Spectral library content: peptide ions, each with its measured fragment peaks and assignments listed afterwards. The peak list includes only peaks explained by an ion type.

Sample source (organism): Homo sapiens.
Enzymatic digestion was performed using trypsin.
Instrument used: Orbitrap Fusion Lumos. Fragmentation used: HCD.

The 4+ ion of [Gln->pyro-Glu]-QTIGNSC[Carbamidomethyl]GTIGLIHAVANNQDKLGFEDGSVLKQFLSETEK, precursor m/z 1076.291
285.1558  293 = internal IGN
298.1762  175 = a3
308.1605  342 = b3-H2O
326.1714  250 = b3
377.2034  170 = y3
383.1929  276 = b4
497.2359  341 = b5
566.2576  217 = b6-H2O
584.2679  742 = b6
593.2780  257 = y5
706.3624  157 = y6
733.3987  326 = y13²⁺
853.4313  286 = y7
884.3573  153 = b9-H2O
957.4803  301 = y17²⁺
981.4901  484 = y8
994.9984  158 = y37⁴⁺
995.2495  363 = y37⁴⁺ iso1
995.5001  544 = y37⁴⁺ iso2
1002.1727  334 = y27³⁺
1014.0195  169 = y18²⁺
1039.8678  157 = y28³⁺
1072.0352  489 = p-NH3⁴⁺
1072.2854  999 = p-NH3⁴⁺ iso1
1072.5358  973 = p-NH3⁴⁺ iso2
1096.5687  743 = y30³⁺
1109.5824  406 = y9
1134.2635  281 = y31³⁺
1186.9523  571 = y33³⁺
1222.6671  230 = y10
1240.2968  540 = y34³⁺
1269.3071  578 = y35³⁺
1313.6532  135 = y23²⁺
1326.3303  227 = y37³⁺
1349.1725  298 = y24²⁺
1398.7048  199 = y25²⁺
1434.2244  212 = y26²⁺
1465.7975  366 = y13
1502.7540  255 = y27²⁺
Posterior probability: 99%